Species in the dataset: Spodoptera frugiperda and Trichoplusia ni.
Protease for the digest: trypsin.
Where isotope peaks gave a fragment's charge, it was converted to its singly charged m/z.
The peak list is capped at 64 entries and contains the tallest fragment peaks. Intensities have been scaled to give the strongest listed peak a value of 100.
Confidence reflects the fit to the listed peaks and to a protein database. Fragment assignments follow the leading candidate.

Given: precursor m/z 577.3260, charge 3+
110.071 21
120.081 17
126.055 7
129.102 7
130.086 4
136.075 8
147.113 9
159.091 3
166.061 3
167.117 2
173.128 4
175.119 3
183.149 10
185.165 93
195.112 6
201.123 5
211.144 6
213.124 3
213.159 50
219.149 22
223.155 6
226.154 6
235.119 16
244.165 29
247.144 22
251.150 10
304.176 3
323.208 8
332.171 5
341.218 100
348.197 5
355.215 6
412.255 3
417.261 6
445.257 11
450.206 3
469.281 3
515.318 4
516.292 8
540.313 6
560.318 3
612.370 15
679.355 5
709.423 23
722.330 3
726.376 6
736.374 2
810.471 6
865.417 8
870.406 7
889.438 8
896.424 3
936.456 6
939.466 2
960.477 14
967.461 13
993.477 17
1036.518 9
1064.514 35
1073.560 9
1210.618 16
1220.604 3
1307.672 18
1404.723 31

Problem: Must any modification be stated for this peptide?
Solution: No, there is none to report.

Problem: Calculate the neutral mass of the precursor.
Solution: The expression (m/z − 1.00728) × 3 evaluates to 1728.956 Da.

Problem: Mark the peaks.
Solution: 341.218: y3, 185.165: a2, 213.159: b2, 1404.723: y14, 244.165: y2, 110.071: H immonium, 1307.672: y13, 235.119: internal PH, 1210.618: y12, 960.477: y10, 445.257: internal IPPH, 183.149: internal IP-CO, 251.150: internal HL, 1073.560: y11, 147.113: y1, 136.075: Y immonium, 516.292: internal PPHLA, 889.438: y9, 323.208: y3-H2O, 129.102: y1-H2O, 726.376: y8, 211.144: internal IP, 195.112: internal PP, 226.154: y2-H2O, 540.313: y6, 223.155: internal HL-CO, 332.171: internal PPH, 679.355: internal PPHLAY, 130.086: y1-NH3, 469.281: y5, 412.255: y4, 167.117: internal PP-CO

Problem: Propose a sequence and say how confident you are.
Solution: LVIPPHLAYGEAGAPPK, probability 0.99